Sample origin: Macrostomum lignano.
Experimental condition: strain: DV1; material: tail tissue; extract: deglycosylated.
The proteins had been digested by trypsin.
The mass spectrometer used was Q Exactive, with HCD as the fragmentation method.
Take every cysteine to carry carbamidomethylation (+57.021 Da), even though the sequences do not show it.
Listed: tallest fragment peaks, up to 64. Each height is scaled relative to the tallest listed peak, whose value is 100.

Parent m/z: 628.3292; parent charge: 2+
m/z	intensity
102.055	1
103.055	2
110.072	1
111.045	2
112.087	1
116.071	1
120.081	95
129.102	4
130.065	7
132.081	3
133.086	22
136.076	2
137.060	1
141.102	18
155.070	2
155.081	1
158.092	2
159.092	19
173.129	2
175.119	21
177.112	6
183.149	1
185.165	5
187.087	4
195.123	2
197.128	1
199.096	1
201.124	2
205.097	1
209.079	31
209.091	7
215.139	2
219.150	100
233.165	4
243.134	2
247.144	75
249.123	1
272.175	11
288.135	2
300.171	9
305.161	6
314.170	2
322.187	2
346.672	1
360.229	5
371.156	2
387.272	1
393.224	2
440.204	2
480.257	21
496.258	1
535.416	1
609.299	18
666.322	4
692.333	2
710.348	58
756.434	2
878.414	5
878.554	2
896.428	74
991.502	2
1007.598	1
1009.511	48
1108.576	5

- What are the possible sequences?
  FVIWTESAFR
Reliability: 99%
Other candidates: none found

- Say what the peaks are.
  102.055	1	E immonium
103.055	2	?
110.072	1	?
111.045	2	?
112.087	1	R-NH3 immonium
116.071	1	?
120.081	95	F immonium
129.102	4	?
130.065	7	?
132.081	3	?
133.086	22	?
136.076	2	?
137.060	1	?
141.102	18	?
155.070	2	?
155.081	1	?
158.092	2	y1-NH3
159.092	19	W immonium
173.129	2	?
175.119	21	y1
177.112	6	?
183.149	1	?
185.165	5	?
187.087	4	?
195.123	2	?
197.128	1	?
199.096	1	?
201.124	2	?
205.097	1	?
209.079	31	?
209.091	7	?
215.139	2	?
219.150	100	a2
233.165	4	?
243.134	2	?
247.144	75	b2
249.123	1	?
272.175	11	internal IW-CO
288.135	2	internal WT
300.171	9	internal IW
305.161	6	y2-NH3
314.170	2	?
322.187	2	y2
346.672	1	y6-H2O^2+
360.229	5	b3
371.156	2	?
387.272	1	?
393.224	2	y3
440.204	2	y7-NH3^2+
480.257	21	y4
496.258	1	y8-H2O^2+
535.416	1	?
609.299	18	y5
666.322	4	?
692.333	2	y6-H2O
710.348	58	y6
756.434	2	?
878.414	5	y7-H2O
878.554	2	?
896.428	74	y7
991.502	2	y8-H2O
1007.598	1	?
1009.511	48	y8
1108.576	5	y9

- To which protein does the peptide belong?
  Large ribosomal subunit protein uL4 C-terminal domain-containing protein (BOX15_Mlig026115g3, A0A267FS98), residues 254 to 263; it is shared, with other genes numbering 3.